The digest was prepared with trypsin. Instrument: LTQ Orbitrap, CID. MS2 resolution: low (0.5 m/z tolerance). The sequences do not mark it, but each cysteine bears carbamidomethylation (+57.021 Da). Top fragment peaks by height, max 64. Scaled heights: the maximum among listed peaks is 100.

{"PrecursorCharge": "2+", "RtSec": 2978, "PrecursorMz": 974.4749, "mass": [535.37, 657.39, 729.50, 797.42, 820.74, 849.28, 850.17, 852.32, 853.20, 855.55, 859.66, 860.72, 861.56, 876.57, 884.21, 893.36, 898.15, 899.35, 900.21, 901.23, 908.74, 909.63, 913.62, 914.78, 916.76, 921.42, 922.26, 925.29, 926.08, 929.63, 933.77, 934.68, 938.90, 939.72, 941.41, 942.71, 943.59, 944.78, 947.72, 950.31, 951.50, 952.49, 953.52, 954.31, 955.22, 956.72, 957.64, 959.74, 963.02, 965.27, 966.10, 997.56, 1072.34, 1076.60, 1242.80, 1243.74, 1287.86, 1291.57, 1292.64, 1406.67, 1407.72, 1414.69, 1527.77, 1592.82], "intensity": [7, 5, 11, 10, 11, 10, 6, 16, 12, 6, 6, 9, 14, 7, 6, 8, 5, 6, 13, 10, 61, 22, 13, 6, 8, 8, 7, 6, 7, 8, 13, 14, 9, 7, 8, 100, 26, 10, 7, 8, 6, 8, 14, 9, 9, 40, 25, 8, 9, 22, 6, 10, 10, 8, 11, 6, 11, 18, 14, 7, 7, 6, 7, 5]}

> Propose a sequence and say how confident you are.
VQQWDSQVTM[Oxidation]GHLFQK 0.99

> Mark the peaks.
535.37: y4; 657.39: b5; 729.50: y6; 876.57: y7; 953.52: b8-H2O; 965.27: prec-H2O++; 1072.34: b9; 1076.60: y9; 1291.57: y11; 1292.64: y11 M+1; 1406.67: y12; 1407.72: y12 M+1; 1592.82: y13